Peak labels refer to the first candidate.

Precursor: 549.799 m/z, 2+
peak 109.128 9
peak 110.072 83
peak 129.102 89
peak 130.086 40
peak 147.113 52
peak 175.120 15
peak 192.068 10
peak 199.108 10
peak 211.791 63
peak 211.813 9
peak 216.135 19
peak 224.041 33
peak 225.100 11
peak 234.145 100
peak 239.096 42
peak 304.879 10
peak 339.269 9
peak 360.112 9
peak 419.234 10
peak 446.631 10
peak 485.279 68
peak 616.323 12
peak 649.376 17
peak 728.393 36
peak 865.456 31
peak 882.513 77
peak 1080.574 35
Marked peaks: 110.072: imm H; 129.102: y1-H2O; 130.086: y1-NH3; 147.113: y1; 216.135: y2-H2O; 225.100: HS internal; 234.145: y2; 728.393: b6; 865.456: b7; 882.513: y7
Best candidate: TDLREIHSK
Confidence: near certain
Monoisotopic mass: 1097.5829 Da
Bond coverage: 4 of 8
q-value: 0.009
Protein: Ribonuclease J2 (rnjB, O31760)
Position in protein: 117-125
Residues the ladder does not order: T1-D2, L3-I6

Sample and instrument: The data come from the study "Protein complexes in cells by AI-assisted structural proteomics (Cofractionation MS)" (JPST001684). The sample material stems from Bacillus subtilis subsp. subtilis str. 168. Conditions of this sample: strain: 168. The peptides come from proteins digested with trypsin. Run on Q Exactive.